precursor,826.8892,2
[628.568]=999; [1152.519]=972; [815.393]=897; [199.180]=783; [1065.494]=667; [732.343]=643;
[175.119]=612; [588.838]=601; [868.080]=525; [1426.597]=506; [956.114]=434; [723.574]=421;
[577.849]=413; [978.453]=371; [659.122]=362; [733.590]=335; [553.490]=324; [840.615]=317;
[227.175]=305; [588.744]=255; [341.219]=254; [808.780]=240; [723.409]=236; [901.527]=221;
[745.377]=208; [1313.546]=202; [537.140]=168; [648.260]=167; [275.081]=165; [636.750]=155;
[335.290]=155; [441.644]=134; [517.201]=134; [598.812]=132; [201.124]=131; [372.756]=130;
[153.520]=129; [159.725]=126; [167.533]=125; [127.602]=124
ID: LINC[Carbamidomethyl]SSYSSSEIHR (confidence 99%)
Modifications: carbamidomethylation on C4; Chemical formula: C68H109N21O25S; Calculated mass: 1651.7624 Da; Share of listed intensity explained: 39%; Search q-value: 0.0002; From protein: Coronin (Tb08.28F14.610, Q57W63)
Fragment annotation: 175.119 y1 | 199.180 a2 | 227.175 b2 | 341.219 b3 | 648.260 y11-NH3 2+ | 815.393 y7 | 978.453 y8 | 1065.494 y9 | 1152.519 y10 | 1426.597 y12

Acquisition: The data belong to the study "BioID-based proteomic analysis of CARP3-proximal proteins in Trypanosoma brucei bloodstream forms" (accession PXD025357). Species sampled: Trypanosoma brucei. enzyme=trypsin. Data acquired on Q Exactive. Fragments with a clear isotope pattern were recalculated as singly charged ions.